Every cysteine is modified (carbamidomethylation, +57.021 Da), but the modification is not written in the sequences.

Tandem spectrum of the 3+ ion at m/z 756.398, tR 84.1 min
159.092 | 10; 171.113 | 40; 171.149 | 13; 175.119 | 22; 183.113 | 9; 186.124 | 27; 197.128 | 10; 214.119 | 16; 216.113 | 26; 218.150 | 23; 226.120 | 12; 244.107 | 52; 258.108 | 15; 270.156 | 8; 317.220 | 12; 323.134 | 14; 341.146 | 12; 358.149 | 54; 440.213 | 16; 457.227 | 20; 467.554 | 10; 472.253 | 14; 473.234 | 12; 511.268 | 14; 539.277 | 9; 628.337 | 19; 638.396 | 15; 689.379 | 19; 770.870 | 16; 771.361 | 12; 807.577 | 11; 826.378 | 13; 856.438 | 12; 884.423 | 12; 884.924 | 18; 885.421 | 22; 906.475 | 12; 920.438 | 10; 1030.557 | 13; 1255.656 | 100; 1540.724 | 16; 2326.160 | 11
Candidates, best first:
- GWNVVVDNKPGAGGNIGSDIVAK (90%)
Modified residues: none
Calculated mass: 2266.1706 Da
Matched intensity: 58%
Bonds covered: 10 of 22
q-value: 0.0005
Order taken from the database: G1-W2, V6-N8, P10-A12, G13-I16, G17-I20, A22-K23
Peak labels: 159.092 is Imm-W | 171.113 is internal-IG | 186.124 is internal-NV-CO | 214.119 is internal-NV | 216.113 is a2 | 218.150 is y2 | 226.120 is internal-PGA | 244.107 is b2 | 317.220 is y3 | 358.149 is b3 | 457.227 is b4 | 628.337 is y14 2+ | 689.379 is y7 | 856.438 is y18 2+ | 884.423 is b8 | 1030.557 is y11 | 1255.656 is y14

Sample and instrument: Material from Cupriavidus metallidurans CH34 was analysed. Recorded for this sample: medium: Tris-buffered mineral salt medium with sodium gluconate. Digestion of the proteins employed trypsin. Recorded with HCD fragmentation (instrument: Orbitrap Exploris 480).